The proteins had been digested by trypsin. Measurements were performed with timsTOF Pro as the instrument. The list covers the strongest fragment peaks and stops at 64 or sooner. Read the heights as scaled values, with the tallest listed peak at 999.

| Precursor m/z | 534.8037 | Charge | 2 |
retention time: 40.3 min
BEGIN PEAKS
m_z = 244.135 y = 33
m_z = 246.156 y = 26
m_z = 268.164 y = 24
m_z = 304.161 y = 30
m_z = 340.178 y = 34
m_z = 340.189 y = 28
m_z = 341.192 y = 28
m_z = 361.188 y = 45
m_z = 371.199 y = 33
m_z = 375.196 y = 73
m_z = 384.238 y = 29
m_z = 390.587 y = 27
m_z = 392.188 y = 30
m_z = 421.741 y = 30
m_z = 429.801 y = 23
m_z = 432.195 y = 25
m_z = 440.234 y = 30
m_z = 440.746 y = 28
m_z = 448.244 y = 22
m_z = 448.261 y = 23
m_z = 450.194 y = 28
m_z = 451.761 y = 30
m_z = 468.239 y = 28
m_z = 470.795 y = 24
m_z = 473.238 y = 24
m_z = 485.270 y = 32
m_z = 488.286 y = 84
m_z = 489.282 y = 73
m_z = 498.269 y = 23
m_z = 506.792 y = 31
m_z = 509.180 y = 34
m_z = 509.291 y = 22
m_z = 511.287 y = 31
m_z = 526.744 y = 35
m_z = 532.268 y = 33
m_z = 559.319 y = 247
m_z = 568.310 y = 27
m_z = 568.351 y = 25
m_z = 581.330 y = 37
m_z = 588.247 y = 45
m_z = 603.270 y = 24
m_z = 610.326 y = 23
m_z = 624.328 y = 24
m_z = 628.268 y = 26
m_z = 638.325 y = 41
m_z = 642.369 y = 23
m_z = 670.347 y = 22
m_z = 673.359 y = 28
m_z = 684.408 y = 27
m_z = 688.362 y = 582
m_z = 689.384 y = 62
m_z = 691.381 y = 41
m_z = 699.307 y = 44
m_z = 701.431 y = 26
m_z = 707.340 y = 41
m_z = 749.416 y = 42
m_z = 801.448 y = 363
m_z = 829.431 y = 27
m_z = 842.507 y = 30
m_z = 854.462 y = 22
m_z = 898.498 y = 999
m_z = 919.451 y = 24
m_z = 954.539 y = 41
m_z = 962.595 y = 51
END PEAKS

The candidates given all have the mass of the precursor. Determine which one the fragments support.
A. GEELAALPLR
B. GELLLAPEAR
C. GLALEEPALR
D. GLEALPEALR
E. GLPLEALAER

E, GLPLEALAER. b and y ions matched: 0 for A, 2 for B, 1 for C, 4 for D and 9 for E.

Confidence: very strong, 99%
Fragment assignments: 268.164 is b3+, 304.161 is y2+, 375.196 is y3+, 440.746 is y8-H2O++, 488.286 is y4+, 559.319 is y5+, 581.330 is b6+, 670.347 is y6-H2O+, 688.362 is y6+, 801.448 is y7+, 898.498 is y8+